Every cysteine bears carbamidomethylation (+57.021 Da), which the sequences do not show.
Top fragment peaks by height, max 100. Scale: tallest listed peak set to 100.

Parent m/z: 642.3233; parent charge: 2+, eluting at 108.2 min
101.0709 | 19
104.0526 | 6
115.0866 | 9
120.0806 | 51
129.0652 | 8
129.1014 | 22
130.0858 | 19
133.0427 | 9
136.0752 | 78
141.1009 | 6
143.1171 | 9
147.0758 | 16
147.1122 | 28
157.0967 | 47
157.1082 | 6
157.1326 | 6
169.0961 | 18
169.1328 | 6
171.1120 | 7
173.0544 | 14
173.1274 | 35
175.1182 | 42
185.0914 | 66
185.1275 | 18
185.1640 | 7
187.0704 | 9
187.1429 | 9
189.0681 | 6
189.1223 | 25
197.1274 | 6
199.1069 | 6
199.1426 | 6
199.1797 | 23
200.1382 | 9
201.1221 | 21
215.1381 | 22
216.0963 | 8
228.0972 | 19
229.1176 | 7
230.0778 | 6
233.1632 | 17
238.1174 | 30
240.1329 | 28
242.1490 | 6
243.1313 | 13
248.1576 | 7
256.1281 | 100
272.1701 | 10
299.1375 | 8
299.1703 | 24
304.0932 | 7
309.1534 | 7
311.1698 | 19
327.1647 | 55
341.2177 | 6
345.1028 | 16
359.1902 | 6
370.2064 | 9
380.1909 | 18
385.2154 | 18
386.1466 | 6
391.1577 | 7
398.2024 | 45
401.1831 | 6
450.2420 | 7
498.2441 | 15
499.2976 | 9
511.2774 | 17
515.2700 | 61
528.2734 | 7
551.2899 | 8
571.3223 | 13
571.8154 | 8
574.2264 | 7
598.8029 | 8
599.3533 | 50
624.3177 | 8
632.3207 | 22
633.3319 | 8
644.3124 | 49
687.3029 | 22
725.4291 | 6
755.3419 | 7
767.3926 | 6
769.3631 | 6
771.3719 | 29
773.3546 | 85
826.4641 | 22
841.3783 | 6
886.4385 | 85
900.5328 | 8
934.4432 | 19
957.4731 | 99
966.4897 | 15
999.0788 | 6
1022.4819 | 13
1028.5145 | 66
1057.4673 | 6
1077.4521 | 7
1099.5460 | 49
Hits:
- SPAAAIEEPWGR (99%)
Molecular formula: C57H86N16O18
Calculated monoisotopic mass: 1282.6306 Da
Precursor error: +1.1 ppm
Intensity explained: 54%
Bonds covered: 9 of 11
Source protein: Armadillo repeat-containing protein 5 (ARMC5, Q96C12)
Location: 510-521
Neutral mass: 1282.632 Da
Assignments: int(PA-28) 141.1009, a(2) 157.0967, y(1)-18 157.1082, int(AI-28) 157.1326, int(PA) 169.0961, y(1) 175.1182, b(2) 185.0914, int(AI) 185.1275, int(IE-28) 215.1381, b(3)-18 238.1174, int(PAA) 240.1329, int(IE) 243.1313, b(3) 256.1281, a(4) 299.1703, b(4)-18 309.1534, int(PAAA) 311.1698, b(4) 327.1647, a(5) 370.2064, b(5)-18 380.1909, b(5) 398.2024, y(4)-17 498.2441, y(4) 515.2700, y(11)(2+) 598.8029, y(5) 644.3124, y(6)-18 755.3419, b(8) 769.3631, y(6) 773.3546, y(7) 886.4385, y(8) 957.4731, y(9) 1028.5145, y(10) 1099.5460

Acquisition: This one is from Homo sapiens. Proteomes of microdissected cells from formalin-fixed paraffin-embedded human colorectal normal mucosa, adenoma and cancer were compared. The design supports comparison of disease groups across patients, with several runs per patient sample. Experimental condition: material: colorectal tissue, microdissected cells (FFPE); clinical group: cancer. The proteins had been digested by trypsin. Fragmentation technique: HCD.